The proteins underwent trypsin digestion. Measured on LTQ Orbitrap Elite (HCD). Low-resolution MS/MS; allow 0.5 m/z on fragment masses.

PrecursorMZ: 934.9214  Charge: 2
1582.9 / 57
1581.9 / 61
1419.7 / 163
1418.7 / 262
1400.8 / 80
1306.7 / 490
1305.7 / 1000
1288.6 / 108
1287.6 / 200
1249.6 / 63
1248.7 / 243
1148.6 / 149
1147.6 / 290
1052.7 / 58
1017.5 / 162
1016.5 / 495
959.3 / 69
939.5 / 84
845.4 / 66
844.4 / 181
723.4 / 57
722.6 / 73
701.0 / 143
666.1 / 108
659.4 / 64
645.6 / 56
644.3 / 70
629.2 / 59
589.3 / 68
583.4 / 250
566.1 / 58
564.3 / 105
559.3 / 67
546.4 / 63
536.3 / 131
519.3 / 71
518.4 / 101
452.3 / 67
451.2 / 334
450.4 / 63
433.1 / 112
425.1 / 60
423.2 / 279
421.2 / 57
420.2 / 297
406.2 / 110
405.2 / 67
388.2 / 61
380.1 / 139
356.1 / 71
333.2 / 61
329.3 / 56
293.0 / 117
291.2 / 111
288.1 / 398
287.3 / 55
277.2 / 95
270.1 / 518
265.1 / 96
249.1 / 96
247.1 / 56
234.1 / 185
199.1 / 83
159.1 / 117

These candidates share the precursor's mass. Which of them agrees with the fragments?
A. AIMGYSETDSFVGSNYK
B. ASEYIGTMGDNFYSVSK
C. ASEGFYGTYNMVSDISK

B. The number of matched b and y ions is 4 for A, 17 for B and 4 for C.

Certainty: firm
Marked peaks: 1305.7 = y12, 270.1 = b3-H2O, 1016.5 = y9, 1306.7 = y12 isotope, 288.1 = b3, 451.2 = b4, 420.2 = y4, 1147.6 = y10, 423.2 = a4, 1418.7 = y13, 583.4 = y5, 1248.7 = y11, 1287.6 = y12-H2O, 234.1 = y2, 844.4 = y7, 1419.7 = y13 isotope, 1017.5 = y9 isotope, 1148.6 = y10 isotope, 701.0 = y13-H2O++, 536.3 = a5, 159.1 = b2, 433.1 = b4-H2O, 1288.6 = y12-H2O isotope, 564.3 = b5, 1400.8 = y13-H2O, 644.3 = y12-H2O++, 959.3 = y8, 452.3 = b4 isotope, 845.4 = y7 isotope, 546.4 = b5-H2O, 1249.6 = y11 isotope, 1581.9 = y14, 333.2 = y3, 421.2 = y4 isotope, 1582.9 = y14 isotope